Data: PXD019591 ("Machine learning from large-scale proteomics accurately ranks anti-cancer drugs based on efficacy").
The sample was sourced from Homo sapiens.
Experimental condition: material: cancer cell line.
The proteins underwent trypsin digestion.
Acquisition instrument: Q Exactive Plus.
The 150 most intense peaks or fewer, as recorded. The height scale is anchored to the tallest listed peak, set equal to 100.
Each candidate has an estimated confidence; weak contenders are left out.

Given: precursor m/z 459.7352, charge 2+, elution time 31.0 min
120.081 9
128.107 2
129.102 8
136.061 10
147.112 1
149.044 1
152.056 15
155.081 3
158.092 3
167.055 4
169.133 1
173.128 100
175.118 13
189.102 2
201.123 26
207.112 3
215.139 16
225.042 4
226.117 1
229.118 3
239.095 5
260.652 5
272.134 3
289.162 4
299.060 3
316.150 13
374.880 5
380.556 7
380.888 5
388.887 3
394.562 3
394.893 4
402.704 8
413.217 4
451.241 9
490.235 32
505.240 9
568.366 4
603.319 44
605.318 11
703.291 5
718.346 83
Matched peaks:
158.092  y_1-NH3
173.128  a_2
175.118  y_1
201.123  b_2
229.118  internal LD
272.134  y_2-NH3
289.162  y_2
316.150  b_3
490.235  y_4
603.319  y_5
718.346  y_6
Matches: {"SLDLSNNR": "firm, 99%"}
Mods: none
Molecular formula: C36H63N13O15
Cleavages seen: 5 of 7